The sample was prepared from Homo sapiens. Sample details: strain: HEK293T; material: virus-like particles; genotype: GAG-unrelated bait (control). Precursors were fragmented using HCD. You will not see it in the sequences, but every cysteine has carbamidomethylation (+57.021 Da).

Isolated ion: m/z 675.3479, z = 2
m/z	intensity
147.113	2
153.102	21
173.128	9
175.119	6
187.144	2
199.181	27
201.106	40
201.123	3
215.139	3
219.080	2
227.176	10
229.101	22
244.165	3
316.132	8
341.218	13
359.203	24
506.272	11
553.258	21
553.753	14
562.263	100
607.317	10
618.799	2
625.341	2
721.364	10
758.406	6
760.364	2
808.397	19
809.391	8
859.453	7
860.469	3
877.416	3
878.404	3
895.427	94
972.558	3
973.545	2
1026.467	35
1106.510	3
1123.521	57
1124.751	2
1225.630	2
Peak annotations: 175.119 [y1], 359.203 [y3], 506.272 [y4], 607.317 [y5], 721.364 [y6], 808.397 [y7], 895.427 [y8], 1026.467 [y9], 1123.521 [y10], 562.263 [y10++], 227.176 [b2], 877.416 [y8-H2O], 878.404 [y8-NH3], 553.258 [y10-H2O++], 553.753 [y10-NH3++], 199.181 [a2], 201.106 [int. PM-CO], 219.080 [int. MS], 229.101 [int. PM], 316.132 [int. PMS]
Proposed peptide: LLPMSSNTFPSR (99%)
PTMs: none
Monoisotopic mass: 1348.6809 Da
Precursor error: +0.2 ppm
Matched intensity: 84%
Cleavages seen: 9 of 11
Organism: Homo sapiens
Neutral mass: 1348.681 Da